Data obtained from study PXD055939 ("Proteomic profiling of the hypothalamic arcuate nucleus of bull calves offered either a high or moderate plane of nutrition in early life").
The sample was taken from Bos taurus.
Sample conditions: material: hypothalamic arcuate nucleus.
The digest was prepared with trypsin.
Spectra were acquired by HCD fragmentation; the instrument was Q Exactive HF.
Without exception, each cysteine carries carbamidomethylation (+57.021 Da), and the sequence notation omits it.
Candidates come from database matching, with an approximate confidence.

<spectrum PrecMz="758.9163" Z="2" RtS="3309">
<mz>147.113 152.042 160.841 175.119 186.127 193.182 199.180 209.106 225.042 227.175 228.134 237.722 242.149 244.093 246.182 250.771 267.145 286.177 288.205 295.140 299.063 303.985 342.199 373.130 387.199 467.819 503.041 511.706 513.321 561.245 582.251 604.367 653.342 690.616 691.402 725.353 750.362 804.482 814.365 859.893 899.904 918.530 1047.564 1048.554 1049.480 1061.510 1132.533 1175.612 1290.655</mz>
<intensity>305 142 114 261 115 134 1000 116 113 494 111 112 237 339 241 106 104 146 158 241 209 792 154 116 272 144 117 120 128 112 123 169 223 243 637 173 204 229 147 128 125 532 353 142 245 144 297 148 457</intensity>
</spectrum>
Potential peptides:
* ILDQENLSSTAVVK (very high)
Formula: C65H113N17O24
Share of listed intensity explained: 45%
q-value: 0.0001
Protein's organism: Bos taurus
Neutral mass: 1515.818 Da
Order taken from the database: S9-V12
Interpreted peaks: 147.113 y1, 246.182 y2, 604.367 y6, 691.402 y7, 804.482 y8, 918.530 y9, 1047.564 y10, 1175.612 y11, 1290.655 y12, 227.175 b2, 342.199 b3, 199.180 a2, 228.134 NL internal, 244.093 DQ internal